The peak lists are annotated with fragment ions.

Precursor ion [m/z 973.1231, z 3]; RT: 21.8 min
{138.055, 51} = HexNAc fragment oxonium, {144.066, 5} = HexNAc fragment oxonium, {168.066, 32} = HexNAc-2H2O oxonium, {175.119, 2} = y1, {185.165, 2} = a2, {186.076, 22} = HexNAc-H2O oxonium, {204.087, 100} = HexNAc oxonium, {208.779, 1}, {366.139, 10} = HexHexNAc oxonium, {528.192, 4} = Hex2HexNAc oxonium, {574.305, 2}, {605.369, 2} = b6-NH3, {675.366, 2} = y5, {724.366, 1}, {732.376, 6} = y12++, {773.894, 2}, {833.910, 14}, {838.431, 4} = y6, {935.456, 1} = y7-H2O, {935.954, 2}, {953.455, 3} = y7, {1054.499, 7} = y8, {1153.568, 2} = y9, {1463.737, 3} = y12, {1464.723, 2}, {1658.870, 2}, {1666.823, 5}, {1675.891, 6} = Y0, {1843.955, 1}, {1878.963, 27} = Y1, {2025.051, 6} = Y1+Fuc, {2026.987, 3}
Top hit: VLPVNVTDYC(+57.02)QLVR, glycosylated (about 1241 Da of glycan, composition uncertain) (90%)

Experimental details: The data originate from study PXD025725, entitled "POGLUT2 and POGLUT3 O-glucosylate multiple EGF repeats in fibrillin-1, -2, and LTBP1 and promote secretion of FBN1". Taxon: Homo sapiens. Conditions of this sample: strain: HEK293T; material: recombinant protein purified from conditioned medium; genotype: wild type; protein: FBN1 N-terminal fragment. Proteolytic enzyme: trypsin. MS instrument: Q Exactive | fragmentation: HCD.